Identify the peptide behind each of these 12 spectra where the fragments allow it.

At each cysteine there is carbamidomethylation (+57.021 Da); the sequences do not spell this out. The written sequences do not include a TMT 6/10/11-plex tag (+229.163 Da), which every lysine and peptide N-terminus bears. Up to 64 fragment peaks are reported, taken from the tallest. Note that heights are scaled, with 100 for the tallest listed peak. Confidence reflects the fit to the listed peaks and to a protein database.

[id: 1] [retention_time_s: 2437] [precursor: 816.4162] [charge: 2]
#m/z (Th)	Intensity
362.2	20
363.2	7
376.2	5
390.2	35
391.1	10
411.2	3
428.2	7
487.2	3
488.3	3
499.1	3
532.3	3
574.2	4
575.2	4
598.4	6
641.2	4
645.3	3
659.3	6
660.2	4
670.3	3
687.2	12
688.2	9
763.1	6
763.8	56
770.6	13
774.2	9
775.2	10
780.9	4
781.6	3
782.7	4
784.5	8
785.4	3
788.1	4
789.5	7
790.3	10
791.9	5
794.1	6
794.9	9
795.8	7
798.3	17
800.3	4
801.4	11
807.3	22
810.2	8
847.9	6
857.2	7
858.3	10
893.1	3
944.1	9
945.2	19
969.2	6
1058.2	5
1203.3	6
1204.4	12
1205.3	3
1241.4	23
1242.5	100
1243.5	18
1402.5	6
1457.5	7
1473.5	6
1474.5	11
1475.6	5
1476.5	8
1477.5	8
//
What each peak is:
362.2	a1
390.2	b1
391.1	b1 isotope
411.2	y4-NH3
428.2	y4
487.2	b2
499.1	y5
574.2	b3
641.2	y6-H2O
687.2	b4
774.2	b5
857.2	y8
944.1	y9
1203.3	b9
1241.4	y12
Possible sequences:
* CPSISPTCAPGVR selected as M+1 - 0.99
Protein's organism: Mus musculus

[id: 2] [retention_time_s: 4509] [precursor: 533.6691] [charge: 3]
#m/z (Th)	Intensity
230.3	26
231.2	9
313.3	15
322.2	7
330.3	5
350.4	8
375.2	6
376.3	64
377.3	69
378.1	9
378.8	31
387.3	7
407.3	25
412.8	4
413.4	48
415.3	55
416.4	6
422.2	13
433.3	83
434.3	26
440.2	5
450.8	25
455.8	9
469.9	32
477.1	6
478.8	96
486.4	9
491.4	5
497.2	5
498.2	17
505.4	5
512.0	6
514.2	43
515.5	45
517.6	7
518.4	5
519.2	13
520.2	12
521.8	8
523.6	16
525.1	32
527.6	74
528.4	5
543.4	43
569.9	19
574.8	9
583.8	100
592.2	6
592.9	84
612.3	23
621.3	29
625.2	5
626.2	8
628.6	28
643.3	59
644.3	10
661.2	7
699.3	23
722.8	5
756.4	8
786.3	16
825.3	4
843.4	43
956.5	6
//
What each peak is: no ion series assigned
Possible sequences: unassigned

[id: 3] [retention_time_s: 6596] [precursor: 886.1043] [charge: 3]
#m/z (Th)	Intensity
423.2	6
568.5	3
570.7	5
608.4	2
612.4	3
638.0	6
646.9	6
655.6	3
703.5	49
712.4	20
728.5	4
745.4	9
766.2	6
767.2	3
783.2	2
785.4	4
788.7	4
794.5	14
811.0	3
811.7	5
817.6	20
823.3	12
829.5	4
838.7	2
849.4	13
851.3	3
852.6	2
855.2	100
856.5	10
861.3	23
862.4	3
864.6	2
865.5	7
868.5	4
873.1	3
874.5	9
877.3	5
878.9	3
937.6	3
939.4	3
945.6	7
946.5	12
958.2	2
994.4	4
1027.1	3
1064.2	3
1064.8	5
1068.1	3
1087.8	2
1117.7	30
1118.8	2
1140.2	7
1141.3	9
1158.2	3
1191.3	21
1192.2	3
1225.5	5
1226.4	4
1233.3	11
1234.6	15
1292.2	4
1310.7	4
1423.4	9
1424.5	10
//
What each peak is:
423.2	y4
703.5	b11-H2O++
712.4	b11++
745.4	b5
766.2	y7
767.2	y7 isotope
856.5	b6-H2O
874.5	b6
877.3	y8-NH3
994.4	b16++
1068.1	b17++
1117.7	b18++
1191.3	b19++
1233.3	y11
1234.6	b20++
1423.4	b11
Possible sequences:
* LEDGTEFDSSLPQNQPFVFSLG - 0.90
Precursor error: +0.1 ppm | Protein's organism: Mus musculus

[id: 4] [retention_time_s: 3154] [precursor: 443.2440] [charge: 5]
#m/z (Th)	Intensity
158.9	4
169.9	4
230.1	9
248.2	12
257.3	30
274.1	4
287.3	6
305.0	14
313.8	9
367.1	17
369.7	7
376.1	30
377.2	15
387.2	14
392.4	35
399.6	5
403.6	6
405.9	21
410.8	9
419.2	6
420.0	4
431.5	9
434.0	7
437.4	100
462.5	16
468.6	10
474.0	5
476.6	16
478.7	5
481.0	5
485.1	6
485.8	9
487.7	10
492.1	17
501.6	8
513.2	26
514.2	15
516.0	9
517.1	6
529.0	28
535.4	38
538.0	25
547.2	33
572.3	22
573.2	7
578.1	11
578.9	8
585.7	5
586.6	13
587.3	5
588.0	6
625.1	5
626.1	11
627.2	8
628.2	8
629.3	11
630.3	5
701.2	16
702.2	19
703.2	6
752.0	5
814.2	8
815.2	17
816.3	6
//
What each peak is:
485.8	y8++ or b8++
547.2	y4
578.1	y10++ or b10++
587.3	y5-NH3
701.2	y6
Possible sequences:
* APSPSGLMSPSRLPGSRER selected as M+1 - 0.50
* something unlisted - 0.50

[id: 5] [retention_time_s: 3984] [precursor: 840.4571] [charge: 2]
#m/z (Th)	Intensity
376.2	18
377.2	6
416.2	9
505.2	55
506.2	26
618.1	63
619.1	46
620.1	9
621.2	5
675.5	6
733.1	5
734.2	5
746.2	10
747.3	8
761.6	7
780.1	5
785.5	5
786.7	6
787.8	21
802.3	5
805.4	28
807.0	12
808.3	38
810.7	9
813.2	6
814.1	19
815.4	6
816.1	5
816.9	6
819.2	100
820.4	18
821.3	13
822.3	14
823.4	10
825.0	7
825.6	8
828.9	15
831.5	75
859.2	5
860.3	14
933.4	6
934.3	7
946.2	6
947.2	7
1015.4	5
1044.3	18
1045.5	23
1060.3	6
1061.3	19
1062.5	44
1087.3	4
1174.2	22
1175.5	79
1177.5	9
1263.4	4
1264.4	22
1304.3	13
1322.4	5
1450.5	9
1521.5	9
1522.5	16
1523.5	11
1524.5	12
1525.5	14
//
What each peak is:
376.2	y1
377.2	y1 isotope
416.2	b1
505.2	y2
618.1	b3
733.1	y4
746.2	b4
802.3	y5-H2O
820.4	y5
859.2	b5
933.4	y6
946.2	b6
1061.3	y7
1174.2	b8
1263.4	y9
Possible sequences:
* WSDQLSLDEK selected as M+1 - 0.85
* WSDQ(deam)LSLDEK - 0.15
Protein's organism: Mus musculus

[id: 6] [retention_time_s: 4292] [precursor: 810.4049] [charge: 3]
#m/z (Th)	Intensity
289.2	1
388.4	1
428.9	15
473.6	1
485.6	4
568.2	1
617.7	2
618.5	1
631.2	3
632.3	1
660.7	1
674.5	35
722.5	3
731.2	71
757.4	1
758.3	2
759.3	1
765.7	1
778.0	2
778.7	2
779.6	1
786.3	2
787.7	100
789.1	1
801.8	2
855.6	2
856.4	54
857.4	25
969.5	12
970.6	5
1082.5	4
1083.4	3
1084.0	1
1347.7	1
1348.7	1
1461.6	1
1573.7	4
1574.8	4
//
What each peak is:
428.9	y7++
485.6	y8++
631.2	y5
632.3	y5 isotope
674.5	b10++
731.2	b11++
787.7	b12++
856.4	y7
857.4	y7 isotope
969.5	y8
970.6	y8 isotope
1082.5	y9
1083.4	y9 isotope
1573.7	b12
1574.8	b12 isotope
Possible sequences:
* NTNDANSCQIIIPQN(deam)QVNR - 0.75
* NTNDANSCQIIIPQNQ(deam)VNR - 0.15
* NTNDANSCQIIIPQNQVN(deam)R - 0.05

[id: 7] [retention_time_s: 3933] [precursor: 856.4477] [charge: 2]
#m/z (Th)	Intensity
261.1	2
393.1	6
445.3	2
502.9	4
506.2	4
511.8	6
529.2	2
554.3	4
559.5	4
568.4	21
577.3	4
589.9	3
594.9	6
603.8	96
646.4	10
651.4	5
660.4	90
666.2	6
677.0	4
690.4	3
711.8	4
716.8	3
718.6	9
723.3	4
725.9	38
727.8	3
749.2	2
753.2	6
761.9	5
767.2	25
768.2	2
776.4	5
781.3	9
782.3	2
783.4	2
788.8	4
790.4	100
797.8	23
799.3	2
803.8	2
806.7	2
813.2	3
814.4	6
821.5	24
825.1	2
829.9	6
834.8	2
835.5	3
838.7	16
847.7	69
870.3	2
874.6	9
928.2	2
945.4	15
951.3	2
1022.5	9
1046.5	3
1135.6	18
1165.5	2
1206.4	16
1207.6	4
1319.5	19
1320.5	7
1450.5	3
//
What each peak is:
393.1	y3
506.2	y4
529.2	b3
568.4	b9++
577.3	y5
603.8	b10++
660.4	b11++
666.2	b4
690.4	y6
725.9	b12++
767.2	b5
768.2	b5 isotope
781.3	b13-H2O++
790.4	b13++
847.7	precursor-H2O++
945.4	y9
951.3	b7
1022.5	b8
1046.5	y10
1135.6	b9
1165.5	y11-H2O
1206.4	b10
1207.6	b10 isotope
1319.5	b11
1320.5	b11 isotope
1450.5	b12
Possible sequences:
* IGEHTPSALAIMEN - 0.99
Precursor error: -0.3 ppm | Protein's organism: Mus musculus

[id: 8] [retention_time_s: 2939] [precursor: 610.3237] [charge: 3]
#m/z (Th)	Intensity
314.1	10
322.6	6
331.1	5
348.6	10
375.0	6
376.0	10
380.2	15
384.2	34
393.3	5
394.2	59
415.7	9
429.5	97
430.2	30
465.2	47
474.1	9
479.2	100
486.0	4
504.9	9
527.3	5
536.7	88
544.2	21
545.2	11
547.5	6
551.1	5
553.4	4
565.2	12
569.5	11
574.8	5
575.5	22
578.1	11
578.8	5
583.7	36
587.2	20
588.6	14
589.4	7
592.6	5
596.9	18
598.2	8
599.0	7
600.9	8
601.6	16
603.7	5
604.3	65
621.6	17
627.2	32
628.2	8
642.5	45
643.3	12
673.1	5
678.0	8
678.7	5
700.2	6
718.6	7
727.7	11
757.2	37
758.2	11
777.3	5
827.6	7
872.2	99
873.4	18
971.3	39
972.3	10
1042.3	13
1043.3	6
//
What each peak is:
314.1	b3++
375.0	y3
394.2	b4++
429.5	b5++
474.1	y4
479.2	b6++
486.0	y9++
536.7	b7++
565.2	b8++
587.2	y5
592.6	y11-H2O++
601.6	y11++
604.3	precursor-H2O+++
621.6	b9++
627.2	b3
628.2	b3 isotope
700.2	y6
727.7	b11++
757.2	y7
758.2	y7 isotope
872.2	y8
873.4	y8 isotope
971.3	y9
972.3	y9 isotope
1042.3	y10
1043.3	y10 isotope
Possible sequences:
* YPHCAVN(deam)GLLVAER - 0.90
Precursor error: -0.6 ppm

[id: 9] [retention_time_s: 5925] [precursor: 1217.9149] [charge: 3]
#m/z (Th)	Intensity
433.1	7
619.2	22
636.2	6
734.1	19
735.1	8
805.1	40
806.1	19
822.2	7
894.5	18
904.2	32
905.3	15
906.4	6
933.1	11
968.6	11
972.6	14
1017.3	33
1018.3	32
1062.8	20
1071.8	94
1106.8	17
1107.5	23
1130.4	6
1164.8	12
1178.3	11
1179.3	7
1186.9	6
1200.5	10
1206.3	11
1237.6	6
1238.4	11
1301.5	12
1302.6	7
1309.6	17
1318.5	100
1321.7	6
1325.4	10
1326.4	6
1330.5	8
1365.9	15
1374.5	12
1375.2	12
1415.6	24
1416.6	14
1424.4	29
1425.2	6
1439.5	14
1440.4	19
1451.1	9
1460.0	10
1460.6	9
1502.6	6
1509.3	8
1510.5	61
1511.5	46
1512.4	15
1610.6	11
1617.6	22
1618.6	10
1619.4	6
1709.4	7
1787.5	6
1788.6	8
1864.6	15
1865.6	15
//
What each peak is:
433.1	y4
619.2	y5
636.2	b4
734.1	y6
735.1	y6 isotope
805.1	y7
806.1	y7 isotope
822.2	b6
894.5	y17++
904.2	y8
905.3	y8 isotope
933.1	b17++
968.6	b18++
972.6	y19++
1017.3	y9
1071.8	y21++
1107.5	y22++
1130.4	y10
1178.3	b10
1179.3	b10 isotope
1237.6	y24++
1301.5	y12
1302.6	y12 isotope
1318.5	b25++
1325.4	b11
1326.4	b11 isotope
1330.5	y26++
1374.5	b26++
1415.6	y13 or y28++
1424.4	b27++
1439.5	b12
1460.0	b28++
1502.6	y14
1510.5	b13
1511.5	b13 isotope
1610.6	b30++
1617.6	y15
1618.6	y15 isotope
1864.6	b17
1865.6	b17 isotope
Possible sequences:
* FGSN(deam)GEGNGQFNAPTGVAVDSNGNIIVADWGNSR - 0.75
* FGSNGEGN(deam)GQFNAPTGVAVDSNGNIIVADWGNSR - 0.15
Protein's organism: Mus musculus

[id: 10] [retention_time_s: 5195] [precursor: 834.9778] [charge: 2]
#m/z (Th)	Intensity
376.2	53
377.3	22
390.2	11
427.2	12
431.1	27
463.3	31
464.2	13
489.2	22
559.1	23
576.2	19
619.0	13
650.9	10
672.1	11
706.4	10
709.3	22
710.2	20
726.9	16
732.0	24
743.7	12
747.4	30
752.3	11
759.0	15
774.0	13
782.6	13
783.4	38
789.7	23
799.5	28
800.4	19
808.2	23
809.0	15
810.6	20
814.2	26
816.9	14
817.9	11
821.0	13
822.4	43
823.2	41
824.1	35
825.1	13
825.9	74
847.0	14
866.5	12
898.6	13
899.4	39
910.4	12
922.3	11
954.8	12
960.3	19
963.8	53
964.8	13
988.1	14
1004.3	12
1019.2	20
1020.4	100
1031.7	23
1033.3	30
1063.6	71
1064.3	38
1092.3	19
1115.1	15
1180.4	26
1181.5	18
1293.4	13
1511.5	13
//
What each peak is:
376.2	y1
390.2	b1
489.2	b2 or y2
709.3	y4
747.4	b4
822.4	y5
825.9	precursor-H2O++
Possible sequences:
* CVEEVLGYLK selected as M+1 - 0.50
* something unlisted - 0.50

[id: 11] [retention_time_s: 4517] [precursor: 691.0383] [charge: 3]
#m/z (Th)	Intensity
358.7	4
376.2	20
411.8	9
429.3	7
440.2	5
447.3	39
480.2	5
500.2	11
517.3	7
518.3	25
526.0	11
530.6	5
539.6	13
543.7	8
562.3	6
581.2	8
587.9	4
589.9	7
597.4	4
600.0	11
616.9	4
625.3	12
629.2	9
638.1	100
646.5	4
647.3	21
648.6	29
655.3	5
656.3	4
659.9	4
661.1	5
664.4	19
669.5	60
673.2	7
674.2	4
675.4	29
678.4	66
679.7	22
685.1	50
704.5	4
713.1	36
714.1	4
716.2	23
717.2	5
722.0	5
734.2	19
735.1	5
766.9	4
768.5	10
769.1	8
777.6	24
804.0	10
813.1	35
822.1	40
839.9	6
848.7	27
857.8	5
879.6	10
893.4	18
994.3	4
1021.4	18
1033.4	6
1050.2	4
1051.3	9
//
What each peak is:
376.2	y1
429.3	y2-H2O
440.2	y6++
447.3	y2
500.2	y3-H2O
518.3	y3
526.0	y8++
539.6	b8++
562.3	b3
589.9	y9++
625.3	y10++
629.2	y4-H2O
647.3	y4
669.5	b10-H2O++
675.4	b4
678.4	b10++
685.1	precursor-H2O+++
713.1	b11++
716.2	y5
717.2	y5 isotope
768.5	b12-H2O++
777.6	b12++
804.0	b13-H2O++
813.1	b13++
822.1	b5
848.7	b14++
879.6	y6
893.4	b6
1021.4	b7
Possible sequences:
* FNALFAQGNYS(-h2o)EAAK - 0.80
* FNALFAQGNYSE(-h2o)AAK - 0.05
* something unlisted - 0.15

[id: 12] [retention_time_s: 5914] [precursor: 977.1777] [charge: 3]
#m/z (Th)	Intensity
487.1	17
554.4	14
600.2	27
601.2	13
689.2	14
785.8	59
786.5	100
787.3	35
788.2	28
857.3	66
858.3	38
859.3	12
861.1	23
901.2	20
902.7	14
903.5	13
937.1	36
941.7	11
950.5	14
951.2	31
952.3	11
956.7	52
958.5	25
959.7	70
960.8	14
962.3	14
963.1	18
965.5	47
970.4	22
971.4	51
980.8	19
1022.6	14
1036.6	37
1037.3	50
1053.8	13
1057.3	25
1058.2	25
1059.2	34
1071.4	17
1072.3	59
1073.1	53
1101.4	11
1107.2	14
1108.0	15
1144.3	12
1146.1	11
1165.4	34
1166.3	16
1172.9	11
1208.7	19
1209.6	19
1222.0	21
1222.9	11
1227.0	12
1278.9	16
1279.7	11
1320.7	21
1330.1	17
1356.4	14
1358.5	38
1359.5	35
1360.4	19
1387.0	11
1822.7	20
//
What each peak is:
487.1	y4
554.4	y9++
600.2	y5
601.2	y5 isotope
689.2	b4
785.8	y13++
857.3	y7
858.3	y7 isotope
861.1	b14++
901.2	b6
958.5	b7
970.4	y8
1036.6	b17++
1057.3	b8
1071.4	y19++
1072.3	b18++
1144.3	b9
1165.4	b19++
1222.0	b20++
1278.9	b21++
1358.5	b11
1359.5	b11 isotope
Possible sequences:
* LGCEVLGVSVDSQFTHLAWINTPR selected as M+1 - 0.70
* LGCEVLGVSVDSQFTHLAWIN(deam)TPR - 0.10
* something unlisted - 0.20

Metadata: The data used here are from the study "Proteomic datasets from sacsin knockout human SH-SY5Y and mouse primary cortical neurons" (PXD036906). The specimen is from Mus musculus. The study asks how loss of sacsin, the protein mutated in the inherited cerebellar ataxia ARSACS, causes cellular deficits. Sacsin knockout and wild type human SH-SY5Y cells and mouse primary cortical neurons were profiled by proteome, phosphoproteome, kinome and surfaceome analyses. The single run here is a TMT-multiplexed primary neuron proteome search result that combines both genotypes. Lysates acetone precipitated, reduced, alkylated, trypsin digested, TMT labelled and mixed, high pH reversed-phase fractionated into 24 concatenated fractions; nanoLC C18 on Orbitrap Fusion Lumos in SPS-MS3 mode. Proteolysis: trypsin. The spectra were recorded with CID fragmentation. Fragment tolerance: 0.5 m/z.